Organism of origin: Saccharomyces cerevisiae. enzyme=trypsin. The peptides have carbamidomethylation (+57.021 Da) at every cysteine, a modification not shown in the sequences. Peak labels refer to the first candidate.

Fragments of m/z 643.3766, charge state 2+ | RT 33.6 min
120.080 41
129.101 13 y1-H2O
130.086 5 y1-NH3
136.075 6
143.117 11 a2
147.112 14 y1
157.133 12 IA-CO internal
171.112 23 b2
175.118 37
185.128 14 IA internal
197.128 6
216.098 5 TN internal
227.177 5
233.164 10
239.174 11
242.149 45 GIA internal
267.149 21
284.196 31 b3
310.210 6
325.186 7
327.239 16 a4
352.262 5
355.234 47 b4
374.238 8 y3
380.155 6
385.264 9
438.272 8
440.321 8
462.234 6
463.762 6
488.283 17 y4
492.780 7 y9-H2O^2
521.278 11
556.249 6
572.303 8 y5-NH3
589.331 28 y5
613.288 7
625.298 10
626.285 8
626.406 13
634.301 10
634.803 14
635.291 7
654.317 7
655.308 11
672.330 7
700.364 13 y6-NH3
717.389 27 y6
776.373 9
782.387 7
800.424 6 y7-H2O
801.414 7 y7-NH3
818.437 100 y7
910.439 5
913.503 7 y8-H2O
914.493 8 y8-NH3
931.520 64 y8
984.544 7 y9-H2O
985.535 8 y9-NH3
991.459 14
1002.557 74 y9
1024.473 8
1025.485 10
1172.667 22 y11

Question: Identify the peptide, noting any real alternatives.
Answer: IGIALTQTNNIK
Match probability: 0.99
Close rivals: none close

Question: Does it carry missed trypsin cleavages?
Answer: None were missed.